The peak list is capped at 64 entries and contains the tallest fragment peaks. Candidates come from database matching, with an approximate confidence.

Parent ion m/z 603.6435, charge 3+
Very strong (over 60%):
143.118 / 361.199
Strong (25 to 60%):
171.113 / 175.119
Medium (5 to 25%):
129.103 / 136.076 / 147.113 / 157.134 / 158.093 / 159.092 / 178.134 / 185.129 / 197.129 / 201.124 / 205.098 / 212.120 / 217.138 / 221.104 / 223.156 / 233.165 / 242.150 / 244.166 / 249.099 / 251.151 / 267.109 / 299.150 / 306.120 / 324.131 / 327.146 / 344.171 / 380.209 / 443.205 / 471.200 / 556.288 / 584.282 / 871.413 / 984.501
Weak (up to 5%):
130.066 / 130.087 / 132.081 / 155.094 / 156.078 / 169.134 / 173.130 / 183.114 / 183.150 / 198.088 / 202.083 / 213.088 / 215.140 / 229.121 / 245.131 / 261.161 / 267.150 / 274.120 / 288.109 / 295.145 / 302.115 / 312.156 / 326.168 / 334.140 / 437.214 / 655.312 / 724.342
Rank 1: GLAIFGEHLFFTDWR
Match probability: 0.99
Modifications: none
Calculated mass: 1807.9046 Da
Share of listed intensity explained: 72%
Bonds covered: 7 of 14
Species: Homo sapiens
Precursor neutral mass: 1807.909 Da
Annotated peaks: y(2) 361.20; a(2) 143.12; b(2) 171.11; y(1) 175.12; b(3) 242.15; internal-LA-CO 157.13; imm W 159.09; y(2)-NH3 344.17; internal-GEH 324.13; internal-HL 251.15; y(6) 871.41; internal-HL-CO 223.16; internal-EH 267.11; y(1)-NH3 158.09; internal-EH-H2O 249.10; y(7) 984.50; internal-IF-CO 233.17; internal-FGEH 471.20; internal-GEH-H2O 306.12; internal-FG 205.10; internal-LA 185.13; internal-FF-CO 267.15; internal-IF 261.16; y(5) 724.34; internal-DW-CO 274.12; internal-DW 302.12; internal-FGE 334.14; internal-GEHL 437.21; internal-FF 295.15

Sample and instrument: Derived from Homo sapiens. Sample conditions: material: urinary exosomes. MS2 fragmentation method: HCD.